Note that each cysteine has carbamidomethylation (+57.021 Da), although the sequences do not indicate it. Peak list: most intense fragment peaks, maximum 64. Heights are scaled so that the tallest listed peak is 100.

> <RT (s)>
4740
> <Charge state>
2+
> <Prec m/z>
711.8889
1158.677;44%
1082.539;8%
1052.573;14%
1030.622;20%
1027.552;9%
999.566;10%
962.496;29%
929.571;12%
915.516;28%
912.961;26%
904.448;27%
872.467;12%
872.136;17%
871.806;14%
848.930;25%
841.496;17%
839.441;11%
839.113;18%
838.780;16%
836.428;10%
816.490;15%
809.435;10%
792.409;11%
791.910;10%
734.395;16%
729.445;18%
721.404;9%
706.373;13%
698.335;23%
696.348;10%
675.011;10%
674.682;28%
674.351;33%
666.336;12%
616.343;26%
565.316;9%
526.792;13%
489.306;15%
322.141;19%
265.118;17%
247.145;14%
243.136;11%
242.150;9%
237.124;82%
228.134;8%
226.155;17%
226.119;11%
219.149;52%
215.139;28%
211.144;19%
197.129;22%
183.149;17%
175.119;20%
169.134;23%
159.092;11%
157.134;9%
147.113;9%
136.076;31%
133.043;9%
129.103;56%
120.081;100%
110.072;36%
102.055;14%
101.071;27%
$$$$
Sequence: TYGATLDLVTLQK - 0.90
PTMs: none
Chemical formula: C64H107N15O21
Mass error: -9.4 ppm
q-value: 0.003
Residues the ladder does not order: T1-Y2, D7-V9, T10-Q12
Peaks accounted for: 101.071 immonium Q, 129.103 y1-18, 136.076 immonium Y, 147.113 y1, 237.124 a2, 265.118 b2, 322.141 b3, 489.306 y4, 816.490 y7, 929.571 y8, 1030.622 y9, 1158.677 y11

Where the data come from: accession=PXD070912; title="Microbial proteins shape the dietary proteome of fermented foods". Sample details: material: tempeh; extract: SDS lysate, S-Trap tryptic peptides. The digestion used trypsin. Recorded with HCD fragmentation (instrument: Orbitrap Exploris 480).